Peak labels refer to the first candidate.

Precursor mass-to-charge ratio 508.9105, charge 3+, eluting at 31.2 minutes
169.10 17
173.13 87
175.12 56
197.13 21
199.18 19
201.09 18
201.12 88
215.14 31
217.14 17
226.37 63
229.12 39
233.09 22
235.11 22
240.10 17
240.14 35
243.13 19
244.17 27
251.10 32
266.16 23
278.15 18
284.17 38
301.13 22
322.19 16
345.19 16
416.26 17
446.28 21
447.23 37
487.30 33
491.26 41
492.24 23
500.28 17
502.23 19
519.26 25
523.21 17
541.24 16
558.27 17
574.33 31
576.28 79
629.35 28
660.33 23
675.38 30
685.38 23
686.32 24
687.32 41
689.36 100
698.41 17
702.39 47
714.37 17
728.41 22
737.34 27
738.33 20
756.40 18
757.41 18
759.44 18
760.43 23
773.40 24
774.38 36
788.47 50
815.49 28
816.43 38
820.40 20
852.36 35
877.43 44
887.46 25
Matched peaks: 284.17 -> y2 +HK; 447.23 -> y3 +Y; 576.28 -> y4 +E; 689.36 -> y5 +L; 345.19 -> y5++; 820.40 -> y6 +M; 877.43 -> y7 +G; 266.16 -> y2-H2O; 558.27 -> y4-H2O; 240.14 -> b2-H2O; 502.23 -> b4-H2O; 687.32 -> b6-H2O; 519.26 -> KDFQ internal
Peptide candidates:
1) EKDFQGMLEYHK, probability 99%
PTMs: none
Calculated monoisotopic mass: 1523.7079 Da
Bond coverage: 6 of 11
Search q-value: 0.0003
Species: Homo sapiens
Measured neutral mass: 1523.710 Da

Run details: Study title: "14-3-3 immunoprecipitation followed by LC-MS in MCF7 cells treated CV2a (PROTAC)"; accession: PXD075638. The sample was obtained from Homo sapiens. Digestion was done with trypsin. The measurements used Orbitrap Exploris 480 as the mass spectrometer and HCD for fragmentation.